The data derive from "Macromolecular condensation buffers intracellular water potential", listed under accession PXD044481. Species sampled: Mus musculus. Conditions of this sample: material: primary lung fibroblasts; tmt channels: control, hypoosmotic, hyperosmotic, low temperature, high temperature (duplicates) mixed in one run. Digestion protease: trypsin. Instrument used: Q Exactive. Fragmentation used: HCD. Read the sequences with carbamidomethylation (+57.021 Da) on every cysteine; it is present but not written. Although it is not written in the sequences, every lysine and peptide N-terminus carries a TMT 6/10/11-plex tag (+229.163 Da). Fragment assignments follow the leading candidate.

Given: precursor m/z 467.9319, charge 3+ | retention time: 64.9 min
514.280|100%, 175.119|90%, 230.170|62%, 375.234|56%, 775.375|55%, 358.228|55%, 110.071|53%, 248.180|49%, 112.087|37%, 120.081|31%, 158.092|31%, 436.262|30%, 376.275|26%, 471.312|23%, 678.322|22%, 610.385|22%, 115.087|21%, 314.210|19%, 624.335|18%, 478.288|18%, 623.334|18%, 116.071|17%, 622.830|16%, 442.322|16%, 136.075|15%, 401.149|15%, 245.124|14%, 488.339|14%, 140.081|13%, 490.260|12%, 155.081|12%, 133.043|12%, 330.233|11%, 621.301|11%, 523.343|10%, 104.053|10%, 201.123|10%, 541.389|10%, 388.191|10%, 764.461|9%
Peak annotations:
| m/z | ion |
|---|---|
| 104.053 | imm. M |
| 112.087 | imm. R-NH3 |
| 155.081 | PG internal |
| 158.092 | y1-NH3 |
| 175.119 | y1 |
| 201.123 | LS internal |
| 230.170 | intact tag |
| 245.124 | y2-NH3 |
| 314.210 | b3++ |
| 330.233 | a1 |
| 358.228 | b1 |
| 375.234 | y3 |
| 388.191 | y7++ |
| 401.149 | PGMD internal |
| 471.312 | b2 |
| 490.260 | y4 |
| 514.280 | b7++ |
| 610.385 | b3-NH3 |
| 621.301 | y5 |
| 678.322 | y6 |
| 764.461 | b5-NH3 |
| 775.375 | y7 |
Matches:
1. QLRPGMDLSR, probability 99%
Modifications: only the fixed ones; Theoretical neutral mass: 1400.7761 Da; Explained intensity: 64%; Backbone bonds with an ion: 8 of 9